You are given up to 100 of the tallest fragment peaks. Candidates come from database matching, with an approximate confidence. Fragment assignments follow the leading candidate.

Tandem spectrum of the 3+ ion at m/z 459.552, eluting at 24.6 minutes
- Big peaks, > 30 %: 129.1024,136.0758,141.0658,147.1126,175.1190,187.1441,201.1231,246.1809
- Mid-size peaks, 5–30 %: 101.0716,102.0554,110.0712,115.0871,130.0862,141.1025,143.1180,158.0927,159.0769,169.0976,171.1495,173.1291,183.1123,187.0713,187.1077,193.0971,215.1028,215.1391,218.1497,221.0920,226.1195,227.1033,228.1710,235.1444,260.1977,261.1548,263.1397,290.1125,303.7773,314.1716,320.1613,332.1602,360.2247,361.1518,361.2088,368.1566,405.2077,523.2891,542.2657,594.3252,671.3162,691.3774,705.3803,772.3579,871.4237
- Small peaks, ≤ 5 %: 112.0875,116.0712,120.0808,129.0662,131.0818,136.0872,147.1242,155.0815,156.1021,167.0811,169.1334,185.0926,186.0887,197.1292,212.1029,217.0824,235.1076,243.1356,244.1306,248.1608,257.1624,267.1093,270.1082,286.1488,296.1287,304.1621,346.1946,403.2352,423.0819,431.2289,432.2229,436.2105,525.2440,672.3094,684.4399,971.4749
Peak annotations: [(175.1190, "y1 +R"), (304.1621, "y2 +E"), (405.2077, "y3 +T"), (542.2657, "y4 +H"), (671.3162, "y5 +E"), (772.3579, "y6 +T"), (871.4237, "y7 +V"), (436.2105, "y7^2"), (187.0713, "b2 +AD"), (158.0927, "y1-17"), (286.1488, "y2-18"), (525.2440, "y4-17"), (159.0769, "a2"), (320.1613, "internal GYV"), (368.1566, "internal TEH"), (102.0554, "imm(E)"), (110.0712, "imm(H)"), (112.0875, "imm(R-17)"), (136.0758, "imm(Y)")]
Possible identities:
1. ADGYVVTEHTER: near certain
Molecular formula: C58H89N17O22 | Intensity explained: 24% | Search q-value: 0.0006 | Protein: Probable glutamine--tRNA ligase (GlnRS, Q9Y105) | Location: 243-254 | Protein's organism: Drosophila melanogaster | Order taken from the database: A1-D2, G3-V5

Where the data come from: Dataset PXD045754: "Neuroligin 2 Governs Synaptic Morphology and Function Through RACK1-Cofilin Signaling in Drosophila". Species sampled: Drosophila melanogaster. Sample conditions: extract: affinity pull-down. Digestion protease: trypsin. MS/MS on Q Exactive, fragmentation by HCD.